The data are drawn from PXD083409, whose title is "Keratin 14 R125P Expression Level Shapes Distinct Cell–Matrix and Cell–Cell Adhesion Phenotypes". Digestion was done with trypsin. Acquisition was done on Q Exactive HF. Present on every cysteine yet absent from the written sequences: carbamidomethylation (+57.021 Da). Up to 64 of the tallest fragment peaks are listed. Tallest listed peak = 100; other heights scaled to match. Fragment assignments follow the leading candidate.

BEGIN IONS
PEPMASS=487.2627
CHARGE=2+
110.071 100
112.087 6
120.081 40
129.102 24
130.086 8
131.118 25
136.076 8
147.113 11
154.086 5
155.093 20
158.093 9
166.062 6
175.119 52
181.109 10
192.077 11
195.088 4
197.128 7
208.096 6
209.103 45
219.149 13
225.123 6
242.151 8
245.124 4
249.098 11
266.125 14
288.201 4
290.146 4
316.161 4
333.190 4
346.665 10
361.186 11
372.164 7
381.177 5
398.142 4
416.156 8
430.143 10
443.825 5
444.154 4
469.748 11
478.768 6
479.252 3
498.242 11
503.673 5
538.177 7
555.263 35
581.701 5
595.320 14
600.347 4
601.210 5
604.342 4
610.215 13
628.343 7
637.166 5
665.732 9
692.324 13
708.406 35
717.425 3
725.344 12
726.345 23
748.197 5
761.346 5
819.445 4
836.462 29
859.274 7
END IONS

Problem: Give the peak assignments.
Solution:
y1 +R	175.119
y3 +AS	333.190
y5 +YV	595.320
y6 +L	708.406
y7 +Q	836.462
b2 +HQ	266.125
y1-NH3	158.093
y2-NH3	245.124
y3-NH3	316.161
b2-NH3	249.098
H immonium	110.071
R-NH3 immonium	112.087
Y immonium	136.076

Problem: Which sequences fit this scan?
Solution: HQLYVASR
Posterior probability: 0.99

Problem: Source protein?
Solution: Semaphorin-3B (SEMA3B, Q13214), residues 498 to 505.